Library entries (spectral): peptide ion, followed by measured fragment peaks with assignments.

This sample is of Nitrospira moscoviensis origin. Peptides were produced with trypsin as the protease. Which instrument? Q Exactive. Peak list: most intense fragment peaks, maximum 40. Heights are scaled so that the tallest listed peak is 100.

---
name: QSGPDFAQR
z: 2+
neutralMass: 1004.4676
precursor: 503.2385
mz_values: [70.065, 83.061, 84.045, 84.081, 86.097, 91.058, 101.071, 127.086, 129.065, 129.102, 147.112, 155.080, 157.132, 167.055, 170.091, 171.075, 175.118, 181.060, 188.102, 198.086, 199.071, 213.086, 216.097, 234.144, 270.106, 286.150, 299.060, 303.175, 344.973, 367.182, 374.212, 467.187, 468.170, 494.233, 521.280, 636.306, 733.357, 790.380, 819.421, 877.410]
intensity_values: [95, 19, 35, 13, 32, 13, 56, 26, 35, 22, 14, 27, 31, 38, 46, 27, 66, 15, 26, 52, 18, 29, 22, 13, 39, 14, 49, 26, 17, 36, 67, 17, 13, 57, 100, 48, 24, 59, 13, 23]
ann: ["P immonium", null, "Q-NH3 immonium", null, null, null, "a1", "int GP-CO", null, null, null, "int GP", null, null, null, null, "y1", null, "a2", "b2-H2O", "b2-NH3", "int PD", "b2", null, "int GPD", "y2-NH3", null, "y2", null, "y6 2+", "y3", "b5-H2O", "b5-NH3", "precursor-H2O 2+", "y4", "y5", "y6", "y7", null, "y8"]
Probability: 99%

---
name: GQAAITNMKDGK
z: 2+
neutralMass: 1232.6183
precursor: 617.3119
mz_values: [86.097, 92.909, 96.939, 117.587, 129.102, 144.435, 147.112, 153.582, 159.092, 169.061, 184.125, 186.073, 186.086, 201.123, 202.452, 204.134, 204.369, 229.928, 257.122, 301.013, 328.161, 339.202, 357.212, 361.241, 470.757, 495.223, 642.967, 653.624, 793.377, 823.470, 977.494]
intensity_values: [38, 19, 33, 23, 57, 18, 25, 34, 33, 52, 20, 21, 100, 19, 15, 35, 17, 18, 74, 21, 25, 18, 26, 23, 21, 22, 20, 20, 58, 21, 37]
ann: ["L/I immonium", null, null, null, "y1-H2O", null, "y1", null, null, "b2-NH3", null, null, "b2", null, null, "y2", null, null, "b3", null, "b4", null, "int AAIT", null, null, null, null, null, "y7", null, "y9"]
Probability: 99%